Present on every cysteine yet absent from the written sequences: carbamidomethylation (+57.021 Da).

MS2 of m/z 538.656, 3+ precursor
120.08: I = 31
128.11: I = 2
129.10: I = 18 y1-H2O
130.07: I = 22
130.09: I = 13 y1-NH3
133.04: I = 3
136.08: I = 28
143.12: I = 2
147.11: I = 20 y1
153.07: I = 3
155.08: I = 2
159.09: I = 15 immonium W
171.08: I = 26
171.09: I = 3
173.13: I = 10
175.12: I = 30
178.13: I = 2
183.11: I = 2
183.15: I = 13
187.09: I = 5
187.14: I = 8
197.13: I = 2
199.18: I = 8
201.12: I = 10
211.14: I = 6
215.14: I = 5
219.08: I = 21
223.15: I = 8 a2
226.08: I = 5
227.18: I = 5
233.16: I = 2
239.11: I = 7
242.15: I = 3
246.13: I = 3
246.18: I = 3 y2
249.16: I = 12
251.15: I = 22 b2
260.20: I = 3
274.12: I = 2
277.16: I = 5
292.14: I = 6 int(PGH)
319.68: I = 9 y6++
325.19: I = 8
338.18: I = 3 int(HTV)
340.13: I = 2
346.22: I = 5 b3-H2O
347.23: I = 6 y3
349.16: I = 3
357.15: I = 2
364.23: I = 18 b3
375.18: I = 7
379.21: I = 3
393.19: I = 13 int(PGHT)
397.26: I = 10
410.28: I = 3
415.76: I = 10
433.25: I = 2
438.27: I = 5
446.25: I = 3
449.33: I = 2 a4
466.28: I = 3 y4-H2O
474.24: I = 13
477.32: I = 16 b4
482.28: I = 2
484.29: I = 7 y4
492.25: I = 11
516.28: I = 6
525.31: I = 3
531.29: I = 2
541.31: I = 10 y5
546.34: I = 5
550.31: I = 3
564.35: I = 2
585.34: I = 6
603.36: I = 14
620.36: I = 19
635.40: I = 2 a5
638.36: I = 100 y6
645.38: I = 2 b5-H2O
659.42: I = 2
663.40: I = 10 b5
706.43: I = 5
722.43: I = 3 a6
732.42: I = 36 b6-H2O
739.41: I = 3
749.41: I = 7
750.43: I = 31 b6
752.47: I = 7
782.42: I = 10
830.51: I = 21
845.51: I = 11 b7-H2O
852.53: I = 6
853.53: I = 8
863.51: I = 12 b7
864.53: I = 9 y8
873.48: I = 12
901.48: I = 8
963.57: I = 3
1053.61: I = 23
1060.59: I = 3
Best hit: HLILWSLLPGHTVK
Reliability: very strong
Other candidates: nothing close
Modifications: none; Elemental formula: C78H124N20O17; Matched intensity: 43%; Cleavages seen: 12 of 13; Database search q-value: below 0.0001; Protein match: Rho guanine nucleotide exchange factor 11 (Arhgef11, Q68FM7); Residues: 1238-1251; Stretches of unproven order: H1-L2

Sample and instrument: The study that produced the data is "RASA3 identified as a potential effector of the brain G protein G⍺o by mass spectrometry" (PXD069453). The origin of the sample is Mus musculus. Whole brain lysate pretreated with GDP or GTPγS; anti-Gαo or control IgG crosslinked-bead IP; short SDS-PAGE gel plug, in-gel trypsin digestion; nanoACQUITY UPLC C18, Q Exactive Plus DDA HCD. Sample details: material: whole brain lysate immunoprecipitate; treatment: anti-Gαo IP, GTPγS; dose: 100 µM nucleotide; extract: gel plug in-gel tryptic digest. The digesting enzyme was trypsin. The instrument used was Q Exactive Plus.